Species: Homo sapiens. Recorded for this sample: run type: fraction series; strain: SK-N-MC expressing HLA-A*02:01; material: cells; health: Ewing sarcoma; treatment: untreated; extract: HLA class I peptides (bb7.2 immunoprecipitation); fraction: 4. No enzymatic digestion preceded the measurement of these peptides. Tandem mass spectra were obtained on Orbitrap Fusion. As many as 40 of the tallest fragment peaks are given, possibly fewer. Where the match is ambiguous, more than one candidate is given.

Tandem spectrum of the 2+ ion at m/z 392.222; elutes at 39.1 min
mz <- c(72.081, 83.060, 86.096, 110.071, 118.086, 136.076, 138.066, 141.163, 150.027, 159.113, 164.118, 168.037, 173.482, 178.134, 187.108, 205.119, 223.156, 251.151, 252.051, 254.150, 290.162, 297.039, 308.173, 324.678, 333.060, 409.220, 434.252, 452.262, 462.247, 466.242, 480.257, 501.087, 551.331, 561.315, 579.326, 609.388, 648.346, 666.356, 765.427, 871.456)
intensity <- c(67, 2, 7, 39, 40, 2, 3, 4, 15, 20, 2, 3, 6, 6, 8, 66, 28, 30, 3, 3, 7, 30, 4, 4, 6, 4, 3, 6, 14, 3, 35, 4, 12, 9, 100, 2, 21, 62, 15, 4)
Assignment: HLGTAVSV (prob. 99%)
Modifications: none
Share of listed intensity explained: 80%
Bonds covered: 6 of 7
Organism: Homo sapiens
Order taken from the database: H1-L2
Assignments:
579.326 → b6
72.081 → imm. V
205.119 → y2
666.356 → b7
118.086 → y1
110.071 → imm. H
480.257 → b5
251.151 → b2
223.156 → a2
648.346 → b7-H2O
462.247 → b5-H2O
551.331 → a6
561.315 → b6-H2O
187.108 → y2-H2O
86.096 → imm. L/I
452.262 → a5
409.220 → b4
308.173 → b3
324.678 → b7-H2O 2+